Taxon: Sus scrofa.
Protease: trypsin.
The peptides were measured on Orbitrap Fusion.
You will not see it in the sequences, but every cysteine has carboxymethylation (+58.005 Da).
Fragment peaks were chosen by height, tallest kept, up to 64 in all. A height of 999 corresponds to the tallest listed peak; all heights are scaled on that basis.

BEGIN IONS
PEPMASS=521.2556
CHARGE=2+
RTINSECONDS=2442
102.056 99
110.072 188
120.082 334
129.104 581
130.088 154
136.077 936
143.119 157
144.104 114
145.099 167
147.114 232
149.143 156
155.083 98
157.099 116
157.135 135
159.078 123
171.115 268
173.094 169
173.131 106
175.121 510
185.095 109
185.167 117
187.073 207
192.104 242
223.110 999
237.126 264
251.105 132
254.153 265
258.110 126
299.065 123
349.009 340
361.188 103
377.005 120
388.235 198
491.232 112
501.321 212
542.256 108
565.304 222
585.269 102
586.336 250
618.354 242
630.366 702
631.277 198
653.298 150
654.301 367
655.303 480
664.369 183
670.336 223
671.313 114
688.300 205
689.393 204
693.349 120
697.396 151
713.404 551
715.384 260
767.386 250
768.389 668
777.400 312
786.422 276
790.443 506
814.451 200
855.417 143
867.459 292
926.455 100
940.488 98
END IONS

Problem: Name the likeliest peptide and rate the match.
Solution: YTM[Oxidation]EINVR [very strong, 99%]

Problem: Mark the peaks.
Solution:
  175.121 y1+
  388.235 y3+
  501.321 y4+
  630.366 y5+
  777.400 y6+
  713.404 y6-CH4SO+
  814.451 y7-CH4SO+
  237.126 a2+
  102.056 immonium E
  136.077 immonium Y

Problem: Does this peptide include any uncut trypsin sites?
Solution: None.

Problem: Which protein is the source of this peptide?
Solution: Polyunsaturated fatty acid lipoxygenase ALOX15 (ALOX15, P16469), residues 396 to 403; the same sequence is also encoded elsewhere (other genes: 4).